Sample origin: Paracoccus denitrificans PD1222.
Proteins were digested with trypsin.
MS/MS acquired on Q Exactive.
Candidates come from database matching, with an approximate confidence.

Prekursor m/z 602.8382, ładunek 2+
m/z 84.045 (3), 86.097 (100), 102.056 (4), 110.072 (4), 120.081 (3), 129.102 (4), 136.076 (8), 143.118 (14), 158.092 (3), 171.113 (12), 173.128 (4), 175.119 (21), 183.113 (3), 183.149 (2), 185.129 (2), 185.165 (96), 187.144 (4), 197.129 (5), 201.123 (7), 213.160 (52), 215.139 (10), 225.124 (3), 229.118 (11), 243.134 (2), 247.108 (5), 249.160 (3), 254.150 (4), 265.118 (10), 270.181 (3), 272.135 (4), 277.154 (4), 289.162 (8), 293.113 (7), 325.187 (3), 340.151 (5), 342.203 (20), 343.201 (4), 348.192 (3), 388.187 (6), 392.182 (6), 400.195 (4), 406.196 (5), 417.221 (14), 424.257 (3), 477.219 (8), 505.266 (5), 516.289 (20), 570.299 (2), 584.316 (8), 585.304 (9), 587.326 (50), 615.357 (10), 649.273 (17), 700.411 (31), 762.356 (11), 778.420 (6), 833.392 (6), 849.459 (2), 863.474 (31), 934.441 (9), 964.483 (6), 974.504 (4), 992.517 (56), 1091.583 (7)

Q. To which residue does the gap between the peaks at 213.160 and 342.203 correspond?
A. The observed gap, 129.043, agrees with the residue mass of glutamate (E), 129.043.

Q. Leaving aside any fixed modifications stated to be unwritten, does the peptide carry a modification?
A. None.

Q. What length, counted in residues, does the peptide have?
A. Its length is 10 residues.

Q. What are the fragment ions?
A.
175.119,y(1) +R
289.162,y(2) +N
417.221,y(3) +Q
516.289,y(4) +V
587.326,y(5) +A
700.411,y(6) +L
863.474,y(7) +Y
992.517,y(8) +E
1091.583,y(9) +V
213.160,b(2) +IV
342.203,b(3) +E
505.266,b(4) +Y
158.092,y(1)-NH3
272.135,y(2)-NH3
400.195,y(3)-NH3
570.299,y(5)-NH3
974.504,y(8)-H2O
185.165,a(2)
143.118,internal-AV-CO
171.113,internal-AV
185.129,internal-LA
201.123,internal-VE-CO
229.118,internal-VE
249.160,internal-YL-CO
265.118,internal-EY-CO
277.154,internal-YL
293.113,internal-EY
348.192,internal-YLA
388.187,internal-EYL-H2O
392.182,internal-VEY
406.196,internal-EYL
84.045,imm(E-H2O)
86.097,imm(L/I)
102.056,imm(E)
136.076,imm(Y)

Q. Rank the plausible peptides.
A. {"IVEYLAVQNR": "almost certain, 99%"}
Apparently also in the isolation window: EIDAYGGLVNR, charge 2, m/z 603.81; its peaks: b(2) 243.134, y(6) 615.357, y(7) 778.420, y(8) 849.459, y(9) 964.483